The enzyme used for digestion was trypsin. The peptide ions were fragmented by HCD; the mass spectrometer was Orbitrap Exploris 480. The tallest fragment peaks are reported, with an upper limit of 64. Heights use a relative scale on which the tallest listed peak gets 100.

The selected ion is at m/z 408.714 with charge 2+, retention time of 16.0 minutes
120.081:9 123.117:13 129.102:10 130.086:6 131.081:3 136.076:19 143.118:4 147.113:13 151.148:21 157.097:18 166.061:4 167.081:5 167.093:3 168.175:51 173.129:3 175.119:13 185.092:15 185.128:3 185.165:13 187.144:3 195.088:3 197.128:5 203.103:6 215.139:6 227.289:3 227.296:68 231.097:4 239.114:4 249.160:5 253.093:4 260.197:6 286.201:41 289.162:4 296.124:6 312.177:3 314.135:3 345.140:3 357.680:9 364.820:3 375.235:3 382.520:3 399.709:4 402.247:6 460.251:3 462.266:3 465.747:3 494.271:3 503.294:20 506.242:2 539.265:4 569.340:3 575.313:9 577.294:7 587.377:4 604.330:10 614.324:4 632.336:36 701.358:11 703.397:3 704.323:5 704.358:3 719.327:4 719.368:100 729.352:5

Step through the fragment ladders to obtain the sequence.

With a charge of 2+, the precursor at m/z 408.714 amounts to 815.413 Da as a neutral molecule.

y series | from C-terminus | start H2O + H+ (19.018):
y1 175.119: +156.101 = R
y2 289.162: +114.043 = N
y3 402.247: +113.085 = L/I
y4 503.294: +101.047 = T
y5 632.336: +129.042 = E
y6 719.368: +87.032 = S
From the last y ion to the intact peptide (MH+): 97.05 = P

The b ions, taken from the N-terminus, build up from a proton (1.007):
b2 185.092: +184.085 = possibly P + S
b3 314.135: +129.043 = E

PSETLNR matches; calculated mass 815.414 Da. Note that the steps do not separate L from I.

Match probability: 99%
What each peak is:
* 157.097 = a2
* 167.081 = b2-H2O
* 175.119 = y1
* 185.092 = b2
* 289.162 = y2
* 296.124 = b3-H2O
* 314.135 = b3
* 399.709 = parent-H2O^2
* 402.247 = y3
* 503.294 = y4
* 614.324 = y5-H2O
* 632.336 = y5
* 701.358 = y6-H2O
* 719.368 = y6